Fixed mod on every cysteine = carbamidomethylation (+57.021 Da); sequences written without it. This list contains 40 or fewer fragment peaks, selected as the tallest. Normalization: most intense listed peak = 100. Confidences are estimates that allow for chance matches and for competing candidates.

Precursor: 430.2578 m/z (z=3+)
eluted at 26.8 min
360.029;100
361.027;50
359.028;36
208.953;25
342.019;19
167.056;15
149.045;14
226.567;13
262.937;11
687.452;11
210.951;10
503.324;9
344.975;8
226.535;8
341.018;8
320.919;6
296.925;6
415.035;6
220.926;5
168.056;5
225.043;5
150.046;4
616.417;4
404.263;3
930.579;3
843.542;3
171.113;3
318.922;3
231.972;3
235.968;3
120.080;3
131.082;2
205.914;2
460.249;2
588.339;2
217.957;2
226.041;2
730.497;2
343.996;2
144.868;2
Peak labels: 171.113 (b(2)), 404.263 (y(3)), 503.324 (y(4)), 588.339 (y(12) 2+), 616.417 (y(5)), 687.452 (y(6)), 843.542 (y(8)), 930.579 (y(9))
Top candidate: IGTSSGVAIVTRK
Confidence: probable, 90%
Lower-ranked matches: none
Modifications: none
Formula: C55H101N17O18
Precursor error: +0.4 ppm
Share of listed intensity explained: 9%
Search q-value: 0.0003
Source protein: Deoxyribose-phosphate aldolase (deoC, A0A1M7RTX6)
Protein positions: 230-242
Residues the ladder does not order: T3-S4, G6-V7, T11-K13

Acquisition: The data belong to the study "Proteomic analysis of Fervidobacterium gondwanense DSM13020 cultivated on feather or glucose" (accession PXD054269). The sample originates from Fervidobacterium gondwanense DSM 13020. Experimental condition: strain: DSM 13020; genome: CP126501. The protease used was trypsin. Recorded on Orbitrap Exploris 480.